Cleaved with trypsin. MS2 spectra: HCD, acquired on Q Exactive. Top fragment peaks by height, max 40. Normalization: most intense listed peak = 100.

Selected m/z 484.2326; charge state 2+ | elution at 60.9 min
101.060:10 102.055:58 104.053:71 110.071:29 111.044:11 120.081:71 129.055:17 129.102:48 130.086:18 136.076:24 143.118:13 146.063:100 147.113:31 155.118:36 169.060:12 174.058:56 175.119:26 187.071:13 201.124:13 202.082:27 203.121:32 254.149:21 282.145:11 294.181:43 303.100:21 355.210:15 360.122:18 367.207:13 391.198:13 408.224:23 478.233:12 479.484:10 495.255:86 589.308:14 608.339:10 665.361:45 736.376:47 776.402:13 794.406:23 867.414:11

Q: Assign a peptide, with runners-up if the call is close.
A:
  [Acetyl]-MEGISNFK: 99%

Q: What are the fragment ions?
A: 102.06 = imm E; 104.05 = imm M; 120.08 = imm F; 129.10 = y1-H2O; 130.09 = y1-NH3; 146.06 = a1; 147.11 = y1; 169.06 = internal-EG-H2O; 174.06 = b1; 187.07 = internal-EG; 201.12 = internal-IS; 202.08 = internal-SN; 294.18 = y2; 303.10 = b2; 360.12 = b3; 391.20 = y3-NH3; 408.22 = y3; 478.23 = y4-NH3; 495.26 = y4; 608.34 = y5; 665.36 = y6; 794.41 = y7

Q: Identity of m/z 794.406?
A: You are looking at y7 at m/z 794.406, which corresponds to the last 7 residues (EGISNFK), charge 1+.

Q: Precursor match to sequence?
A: m/z calculated: 484.2313. Resulting error: +2.7 ppm.

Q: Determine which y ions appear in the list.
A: y1, y2, y3, y4, y5, y6 and y7.

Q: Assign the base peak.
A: That peak, m/z 146.063, is a1: the first residue (M), charge 1+, minus CO.